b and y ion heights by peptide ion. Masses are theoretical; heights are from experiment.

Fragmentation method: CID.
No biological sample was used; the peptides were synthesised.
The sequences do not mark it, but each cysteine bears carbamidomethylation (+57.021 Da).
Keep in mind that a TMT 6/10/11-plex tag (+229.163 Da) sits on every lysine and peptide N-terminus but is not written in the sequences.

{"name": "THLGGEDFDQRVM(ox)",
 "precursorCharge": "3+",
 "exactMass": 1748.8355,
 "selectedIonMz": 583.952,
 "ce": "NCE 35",
 "msms": [[234.642,4,"b2 2+"],[265.122,3,"y2"],[291.184,7,"b3 2+"],[319.695,17,"b4 2+"],[331.218,3,"b1"],[332.658,1,"y5 2+"],[348.206,12,"b5 2+"],[406.192,2,"y6 2+"],[412.727,34,"b6 2+"],[421.223,11,"y3"],[468.277,51,"b2"],[470.240,100,"b7 2+"],[528.227,1,"y8 2+"],[543.775,25,"b8 2+"],[549.281,55,"y4"],[556.737,14,"y9 2+"],[601.288,98,"b9 2+"],[638.382,5,"b4"],[641.790,9,"y11 2+"],[664.308,36,"y5"],[665.317,22,"b10 2+"],[695.404,8,"b5"],[743.368,19,"b11 2+"],[792.902,30,"b12 2+"],[811.377,33,"y6"],[824.446,5,"b6"],[926.404,20,"y7"],[939.473,5,"b7"],[1055.446,3,"y8"],[1112.468,4,"y9"],[1169.489,5,"y10"],[1201.569,1,"b9"]]}

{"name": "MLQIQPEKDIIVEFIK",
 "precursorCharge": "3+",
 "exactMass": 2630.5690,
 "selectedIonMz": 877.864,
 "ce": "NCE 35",
 "msms": [[361.211,9,"b1"],[376.276,18,"y1"],[474.295,10,"b2"],[489.360,9,"y2"],[602.353,21,"b3"],[603.371,6,"y8 2+"],[636.428,19,"y3"],[713.928,7,"b8 2+"],[715.437,16,"b4"],[765.471,20,"y4"],[771.442,100,"b9 2+"],[782.000,19,"y9 2+"],[827.984,41,"b10 2+"],[843.496,27,"b5"],[846.521,5,"y10 2+"],[864.539,15,"y5"],[884.526,19,"b11 2+"],[895.047,39,"y11 2+"],[934.060,24,"b12 2+"],[940.549,2,"b6"],[959.077,10,"y12 2+"],[977.623,17,"y6"],[998.581,34,"b13 2+"],[1015.619,15,"y13 2+"],[1069.591,7,"b7"],[1072.115,16,"b14 2+"],[1079.648,8,"y14 2+"],[1090.707,20,"y7"],[1128.657,13,"b15 2+"],[1136.190,20,"y15 2+"],[1205.734,6,"y8"],[1426.849,2,"b8"],[1789.088,2,"y11"]]}

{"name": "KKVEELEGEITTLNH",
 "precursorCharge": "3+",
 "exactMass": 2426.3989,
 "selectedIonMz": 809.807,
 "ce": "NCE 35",
 "msms": [[270.120,3,"y2"],[383.204,1,"y3"],[472.847,1,"b2 2+"],[484.251,3,"y4"],[522.381,2,"b3 2+"],[585.299,4,"y5"],[586.902,8,"b4 2+"],[587.428,7,"b1"],[651.423,9,"b5 2+"],[698.383,3,"y6"],[707.965,8,"b6 2+"],[742.367,1,"y13 2+"],[772.487,19,"b7 2+"],[865.519,39,"b9 2+"],[884.447,3,"y8"],[922.061,37,"b10 2+"],[944.686,1,"b2"],[972.585,20,"b11 2+"],[1023.109,18,"b12 2+"],[1043.754,2,"b3"],[1079.651,16,"b13 2+"],[1126.574,6,"y10"],[1136.672,100,"b14 2+"]]}

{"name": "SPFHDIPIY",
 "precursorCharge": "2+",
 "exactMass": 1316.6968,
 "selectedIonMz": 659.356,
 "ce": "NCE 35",
 "msms": [[295.165,3,"y2"],[317.202,2,"b1"],[349.695,2,"b4 2+"],[392.218,46,"y3"],[407.208,17,"b5 2+"],[414.255,1,"b2"],[463.750,18,"b6 2+"],[501.258,1,"y8 2+"],[505.302,8,"y4"],[512.277,27,"b7 2+"],[561.323,5,"b3"],[568.819,100,"b8 2+"],[620.329,3,"y5"],[698.382,4,"b4"],[813.409,13,"b5"],[904.456,3,"y7"],[926.493,98,"b6"],[1001.509,3,"y8"]]}

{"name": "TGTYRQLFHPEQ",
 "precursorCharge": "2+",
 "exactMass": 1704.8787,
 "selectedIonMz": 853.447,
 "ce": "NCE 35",
 "msms": [[331.218,1,"b1"],[373.172,20,"y3"],[489.287,2,"b3"],[510.231,3,"y4"],[525.301,3,"b7 2+"],[598.835,10,"b8 2+"],[652.350,2,"b4"],[657.299,3,"y5"],[659.831,3,"y10 2+"],[667.364,84,"b9 2+"],[715.891,12,"b10 2+"],[770.383,2,"y6"],[780.412,100,"b11 2+"],[808.451,6,"b5"],[898.442,1,"y7"],[936.510,3,"b6"],[1049.594,8,"b7"],[1054.543,1,"y8"],[1196.662,29,"b8"],[1217.606,2,"y9"],[1318.654,1,"y10"],[1333.721,67,"b9"],[1375.675,4,"y11"]]}

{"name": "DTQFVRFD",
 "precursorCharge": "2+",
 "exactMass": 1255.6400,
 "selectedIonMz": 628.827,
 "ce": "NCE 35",
 "msms": [[281.113,7,"y2"],[345.197,39,"b1"],[437.214,6,"y3"],[446.245,6,"b2"],[488.774,100,"b6 2+"],[536.283,6,"y4"],[562.309,52,"b7 2+"],[574.303,32,"b3"],[683.351,8,"y5"],[721.372,54,"b4"],[811.410,5,"y6"],[820.440,37,"b5"],[912.457,52,"y7"]]}

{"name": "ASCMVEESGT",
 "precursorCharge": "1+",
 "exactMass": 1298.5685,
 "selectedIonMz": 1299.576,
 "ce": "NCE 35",
 "msms": [[388.239,2,"b2"],[548.270,18,"b3"],[621.273,2,"y6"],[679.310,37,"b4"],[778.379,50,"b5"],[907.422,71,"b6"],[1036.464,100,"b7"],[1123.496,57,"b8"],[1180.518,35,"b9"]]}

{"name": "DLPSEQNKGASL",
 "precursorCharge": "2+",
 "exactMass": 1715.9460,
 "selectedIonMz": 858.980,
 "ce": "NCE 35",
 "msms": [[345.197,59,"b1"],[458.281,39,"b2"],[555.334,3,"b3"],[630.343,8,"y10 2+"],[642.366,6,"b4"],[685.888,39,"b8 2+"],[686.885,9,"y11 2+"],[704.450,14,"y5"],[714.398,37,"b9 2+"],[749.917,71,"b10 2+"],[771.409,29,"b5"],[793.433,57,"b11 2+"],[818.493,15,"y6"],[899.467,10,"b6"],[946.552,20,"y7"],[1013.510,9,"b7"],[1075.594,7,"y8"],[1162.627,10,"y9"],[1259.679,100,"y10"],[1372.763,36,"y11"]]}

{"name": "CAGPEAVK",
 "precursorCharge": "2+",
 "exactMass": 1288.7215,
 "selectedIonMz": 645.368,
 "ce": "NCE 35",
 "msms": [[338.216,5,"y4 2+"],[376.276,100,"y1"],[390.201,73,"b1"],[415.253,10,"y6 2+"],[450.771,4,"y7 2+"],[461.238,58,"b2"],[475.344,39,"y2"],[518.259,43,"b3"],[546.381,71,"y3"],[615.312,24,"b4"],[675.424,4,"y4"],[744.355,67,"b5"],[772.477,46,"y5"],[815.392,58,"b6"],[829.498,99,"y6"],[900.535,75,"y7"],[914.460,70,"b7"]]}

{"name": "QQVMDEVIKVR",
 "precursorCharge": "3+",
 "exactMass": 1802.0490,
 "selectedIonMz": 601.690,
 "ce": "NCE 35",
 "msms": [[175.119,4,"y1"],[274.187,2,"y2"],[316.226,2,"y3 2+"],[358.229,7,"b1"],[372.768,4,"y4 2+"],[422.303,34,"y5 2+"],[486.287,100,"b2"],[544.337,5,"y7 2+"],[585.356,19,"b3"],[609.858,3,"y8 2+"],[631.445,5,"y3"],[659.392,8,"y9 2+"],[716.396,8,"b4"],[723.421,18,"y10 2+"],[744.529,8,"y4"],[765.442,38,"b9 2+"],[814.976,30,"b10 2+"],[831.423,61,"b5"],[843.598,4,"y5"],[960.466,18,"b6"],[972.640,4,"y6"],[1059.534,4,"b7"],[1087.667,2,"y7"],[1172.618,1,"b8"],[1218.708,2,"y8"]]}